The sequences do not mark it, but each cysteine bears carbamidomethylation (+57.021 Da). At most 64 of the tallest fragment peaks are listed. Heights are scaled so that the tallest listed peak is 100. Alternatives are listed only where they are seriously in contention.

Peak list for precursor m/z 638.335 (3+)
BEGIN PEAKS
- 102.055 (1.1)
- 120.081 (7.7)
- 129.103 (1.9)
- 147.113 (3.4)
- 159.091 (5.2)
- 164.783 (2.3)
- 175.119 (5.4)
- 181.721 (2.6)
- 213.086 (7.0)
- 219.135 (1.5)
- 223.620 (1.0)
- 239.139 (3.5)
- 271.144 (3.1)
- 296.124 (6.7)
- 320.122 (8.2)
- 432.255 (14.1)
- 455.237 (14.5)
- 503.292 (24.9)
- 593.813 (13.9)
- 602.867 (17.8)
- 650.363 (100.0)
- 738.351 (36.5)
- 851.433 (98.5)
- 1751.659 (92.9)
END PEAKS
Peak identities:
ion	m/z
Imm-F	120.081
y1	175.119
PD internal	213.086
y4	432.255
b4	455.237
y5	503.292
y6	650.363
b7	738.351
b8	851.433
Best candidate: FAVHPDALPDTVFASIGR - highly likely
Formula: C88H133N23O25 | Calculated mass: 1911.9843 Da | Cleavages seen: 7 of 17 | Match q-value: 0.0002 | Species: Chlamydomonas reinhardtii

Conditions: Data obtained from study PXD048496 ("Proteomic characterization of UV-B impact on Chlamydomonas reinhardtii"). In terms of species, the sample is from Chlamydomonas reinhardtii. Sample conditions: material: cells, membrane-enriched pellet; treatment: UV-B; time: 16 h; medium: High Salt Medium. Proteolysis: trypsin. Instrument of acquisition: Q Exactive HF.